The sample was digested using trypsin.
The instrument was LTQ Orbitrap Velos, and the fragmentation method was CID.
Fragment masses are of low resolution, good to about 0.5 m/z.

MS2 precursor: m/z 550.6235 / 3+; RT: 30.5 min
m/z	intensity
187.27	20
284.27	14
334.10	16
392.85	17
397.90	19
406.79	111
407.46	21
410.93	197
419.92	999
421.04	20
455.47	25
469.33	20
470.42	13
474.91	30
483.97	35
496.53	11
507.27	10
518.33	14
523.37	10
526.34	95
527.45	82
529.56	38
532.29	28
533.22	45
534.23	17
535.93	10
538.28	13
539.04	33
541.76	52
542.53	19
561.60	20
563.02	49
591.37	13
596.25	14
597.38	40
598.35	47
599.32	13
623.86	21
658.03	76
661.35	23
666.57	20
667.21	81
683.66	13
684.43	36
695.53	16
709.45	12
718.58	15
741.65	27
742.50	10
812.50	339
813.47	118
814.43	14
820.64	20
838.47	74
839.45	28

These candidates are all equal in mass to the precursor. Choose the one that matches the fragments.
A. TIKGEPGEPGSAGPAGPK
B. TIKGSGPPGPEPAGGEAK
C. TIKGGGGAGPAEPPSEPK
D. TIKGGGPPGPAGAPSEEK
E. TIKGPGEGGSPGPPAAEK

A
Counting the matched b and y ions gives 18 for A, 4 for B, 4 for C, 2 for D and 4 for E.

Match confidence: 0.99
Ions assigned: y(6) (526.34) | y(7) (597.38) | y(8) (684.43) | y(10) (838.47) | y(10)++ (419.92) | y(13)++ (561.60) | b(8) (812.50) | b(8)++ (406.79) | b(9)++ (455.47) | b(10)++ (483.97) | b(12)++ (563.02) | y(10)-H2O++ (410.93) | b(10)-H2O++ (474.91) | b(8) M+1 (813.47) | y(10) M+1 (839.45)